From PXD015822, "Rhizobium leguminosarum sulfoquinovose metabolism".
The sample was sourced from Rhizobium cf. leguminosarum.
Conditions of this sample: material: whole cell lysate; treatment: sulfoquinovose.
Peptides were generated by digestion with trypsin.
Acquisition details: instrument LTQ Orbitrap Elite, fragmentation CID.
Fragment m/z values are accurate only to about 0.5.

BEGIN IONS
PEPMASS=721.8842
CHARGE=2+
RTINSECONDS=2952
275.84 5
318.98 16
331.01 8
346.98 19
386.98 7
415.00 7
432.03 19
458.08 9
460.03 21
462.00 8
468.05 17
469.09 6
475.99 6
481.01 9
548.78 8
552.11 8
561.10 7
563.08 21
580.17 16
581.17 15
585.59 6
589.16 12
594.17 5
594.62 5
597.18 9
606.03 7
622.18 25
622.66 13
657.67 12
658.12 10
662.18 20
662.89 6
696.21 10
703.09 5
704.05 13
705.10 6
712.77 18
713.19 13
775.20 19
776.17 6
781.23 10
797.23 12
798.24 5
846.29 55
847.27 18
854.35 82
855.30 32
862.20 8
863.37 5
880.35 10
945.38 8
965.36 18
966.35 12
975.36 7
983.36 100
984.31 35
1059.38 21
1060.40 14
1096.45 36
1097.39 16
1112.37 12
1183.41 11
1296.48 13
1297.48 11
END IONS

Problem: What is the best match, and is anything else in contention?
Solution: AGAFIEGTDIHALK
Conf.: firm
Other candidates: none in contention

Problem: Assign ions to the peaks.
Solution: 331.01: y3; 468.05: y4; 581.17: y5; 696.21: y6; 797.23: y7; 854.35: y8; 983.36: y9; 1096.45: y10; 548.78: y10^2+; 622.18: y11^2+; 657.67: y12^2+; 346.98: b4; 460.03: b5; 589.16: b6; 862.20: b9; 975.36: b10; 1112.37: b11; 1183.41: b12; 1296.48: b13; 965.36: y9-H2O; 318.98: a4; 432.03: a5; 561.10: a6; 712.77: precursor-H2O^2+; 469.09: y4 iso1; 798.24: y7 iso1; 855.30: y8 iso1; 863.37: b9 iso1; 984.31: y9 iso1; 1097.39: y10 iso1